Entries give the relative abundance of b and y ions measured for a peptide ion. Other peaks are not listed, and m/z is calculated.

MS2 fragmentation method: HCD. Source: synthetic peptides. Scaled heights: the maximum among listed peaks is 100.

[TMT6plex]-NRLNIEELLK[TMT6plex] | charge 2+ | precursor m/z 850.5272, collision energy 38
344.213, 6 "b1"
376.276, 100 "y1"
489.360, 20 "y2"
500.314, 15 "b2"
549.809, 11 "b7^2+"
602.444, 18 "y3"
606.351, 8 "b8^2+"
613.398, 6 "b3"
727.441, 8 "b4"
731.486, 20 "y4"
860.529, 4 "y5"
969.568, 11 "b6"
973.613, 5 "y6"
1087.656, 5 "y7"
1098.610, 17 "b7"
1200.740, 5 "y8"
1324.779, 9 "b9"

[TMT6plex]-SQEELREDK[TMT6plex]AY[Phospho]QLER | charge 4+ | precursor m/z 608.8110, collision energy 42
175.119, 57 "y1"
304.162, 9 "y2"
317.202, 7 "b1"
417.246, 5 "y3"
445.261, 15 "b2"
486.769, 7 "b6^2+"
525.291, 3 "b9^3+"
545.304, 9 "y4"
548.970, 11 "b10^3+"
574.303, 29 "b3"
577.299, 21 "y11^3+"
608.818, 100 "y7^2+"
620.314, 3 "y12^3+"
629.980, 6 "b11^3+"
663.328, 9 "y13^3+"
666.332, 5 "y8^2+"
672.666, 8 "b12^3+"
703.346, 36 "b4"
710.361, 5 "b13^3+"
730.853, 5 "y9^2+"
753.375, 11 "b14^3+"
788.334, 5 "y5"
816.430, 5 "b5"
859.371, 5 "y6"

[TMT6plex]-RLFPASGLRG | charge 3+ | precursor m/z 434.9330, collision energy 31
193.639, 21 "b1^2+"
250.181, 8 "b2^2+"
323.716, 12 "b3^2+"
329.188, 17 "y7^2+"
372.242, 8 "b4^2+"
386.271, 4 "b1"
402.246, 17 "y4"
407.760, 8 "b5^2+"
451.276, 12 "b6^2+"
479.787, 62 "b7^2+"
489.278, 71 "y5"
536.329, 21 "b8^2+"
560.315, 67 "y6"
646.424, 8 "b3"
657.368, 100 "y7"
804.436, 12 "y8"
917.520, 12 "y9"
958.567, 12 "b7"

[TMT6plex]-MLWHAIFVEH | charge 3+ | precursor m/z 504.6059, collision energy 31
156.077, 72 "y1"
285.119, 10 "y2"
399.220, 100 "b4^2+"
426.722, 17 "y7^2+"
434.739, 86 "b5^2+"
474.295, 24 "b2"
491.281, 48 "b6^2+"
564.815, 32 "b7^2+"
614.349, 17 "b8^2+"
644.340, 17 "y5"
660.374, 32 "b3"
715.377, 23 "y6"

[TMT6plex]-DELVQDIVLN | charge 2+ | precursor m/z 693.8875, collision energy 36
133.061, 9 "y1"
246.145, 8 "y2"
345.197, 2 "b1"
474.240, 7 "b2"
587.324, 29 "b3"
686.392, 41 "b4"
814.451, 9 "b5"
929.478, 100 "b6"
1042.562, 22 "b7"
1141.630, 6 "b8"

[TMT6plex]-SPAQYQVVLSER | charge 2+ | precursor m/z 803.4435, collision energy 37
175.119, 80 "y1"
304.162, 8 "y2"
317.202, 89 "b1"
391.194, 17 "y3"
485.292, 17 "b3"
504.278, 18 "y4"
603.346, 13 "y5"
613.351, 54 "b4"
645.346, 4 "y11^2+"
702.414, 13 "y6"
776.414, 22 "b5"
830.473, 18 "y7"
904.473, 40 "b6"
993.536, 28 "y8"
1003.541, 27 "b7"
1102.609, 21 "b8"
1121.595, 14 "y9"
1192.632, 14 "y10"
1215.693, 7 "b9"
1289.685, 100 "y11"

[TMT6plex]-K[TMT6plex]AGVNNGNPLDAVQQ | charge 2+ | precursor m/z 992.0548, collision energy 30
147.076, 3 "y1"
275.135, 13 "y2"
374.203, 4 "y3"
445.241, 1 "y4"
550.335, 2 "b7^2+"
560.267, 1 "y5"
587.428, 6 "b1"
607.356, 35 "b8^2+"
655.883, 6 "b9^2+"
658.465, 2 "b2"
712.425, 19 "b10^2+"
715.487, 2 "b3"
769.938, 100 "b11^2+"
805.457, 83 "b12^2+"
814.555, 6 "b4"
854.991, 55 "b13^2+"
919.020, 35 "b14^2+"
928.598, 5 "b5"
1042.641, 5 "b6"
1099.662, 4 "b7"
1213.705, 42 "b8"
1423.842, 6 "b10"
1538.869, 7 "b11"
1609.906, 7 "b12"
1708.975, 6 "b13"

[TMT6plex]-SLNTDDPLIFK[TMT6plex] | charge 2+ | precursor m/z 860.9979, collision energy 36
317.202, 39 "b1"
376.276, 55 "y1"
430.286, 22 "b2"
523.344, 63 "y2"
544.329, 23 "b3"
636.428, 25 "y3"
645.377, 7 "b4"
749.512, 4 "y4"
760.404, 41 "b5"
846.565, 94 "y5"
875.431, 100 "b6"
961.592, 12 "y6"
972.484, 5 "b7"
1076.619, 3 "y7"
1085.568, 14 "b8"
1177.667, 4 "y8"
1198.652, 9 "b9"
1291.710, 3 "y9"
1345.720, 2 "b10"
1404.794, 1 "y10"

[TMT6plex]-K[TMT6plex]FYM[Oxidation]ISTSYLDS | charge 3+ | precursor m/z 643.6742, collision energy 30
106.050, 9 "y1"
221.077, 33 "y2"
334.161, 5 "y3"
449.284, 16 "b3^2+"
522.801, 44 "b4^2+"
579.343, 77 "b5^2+"
622.859, 49 "b6^2+"
673.383, 49 "b7^2+"
716.899, 100 "b8^2+"
798.431, 89 "b9^2+"
854.973, 35 "b10^2+"
912.486, 11 "b11^2+"

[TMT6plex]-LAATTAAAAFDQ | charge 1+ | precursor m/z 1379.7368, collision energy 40
147.076, 3 "y1"
262.103, 4 "y2"
343.254, 90 "b1"
414.291, 100 "b2"
485.328, 73 "b3"
586.376, 43 "b4"
687.424, 48 "b5"
758.461, 32 "b6"
829.498, 29 "b7"
900.535, 4 "b8"